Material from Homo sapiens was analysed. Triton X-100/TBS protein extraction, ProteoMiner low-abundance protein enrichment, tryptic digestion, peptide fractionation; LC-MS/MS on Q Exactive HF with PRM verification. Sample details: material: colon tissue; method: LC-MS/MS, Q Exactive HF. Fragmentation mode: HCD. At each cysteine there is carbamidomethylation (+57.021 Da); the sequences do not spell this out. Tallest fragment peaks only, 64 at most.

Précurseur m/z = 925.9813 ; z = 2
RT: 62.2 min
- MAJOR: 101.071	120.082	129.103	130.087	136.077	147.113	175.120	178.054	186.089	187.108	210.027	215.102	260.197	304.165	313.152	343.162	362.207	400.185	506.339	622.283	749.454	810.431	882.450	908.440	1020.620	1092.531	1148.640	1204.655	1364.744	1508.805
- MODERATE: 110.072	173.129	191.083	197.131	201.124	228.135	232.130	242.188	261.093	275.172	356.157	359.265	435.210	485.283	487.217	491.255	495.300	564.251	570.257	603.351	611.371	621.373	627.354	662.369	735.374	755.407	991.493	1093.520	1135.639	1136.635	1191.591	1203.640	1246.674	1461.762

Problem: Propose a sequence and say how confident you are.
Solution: DVQGSTQDSAIKDFVLK
Estimated probability: 99%

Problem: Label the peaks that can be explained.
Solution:
147.11 y1
260.20 y2
359.27 y3
506.34 y4
621.37 y5
749.45 y6
1020.62 y9
1135.64 y10
1364.74 y12
1508.81 y14
215.10 b2
343.16 b3
400.19 b4
487.22 b5
129.10 y1-H2O
130.09 y1-NH3
242.19 y2-H2O
603.35 y5-H2O
1246.67 y11-NH3
810.43 y15-NH3²⁺
570.26 b6-H2O
187.11 a2
186.09 int. QG
228.14 int. VQ
101.07 imm. Q
120.08 imm. F
1136.64 y10 iso1

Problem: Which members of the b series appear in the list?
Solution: b2, b3, b4 and b5.

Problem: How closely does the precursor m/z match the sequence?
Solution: Theory gives m/z 925.9784; the error is then +3.2 ppm.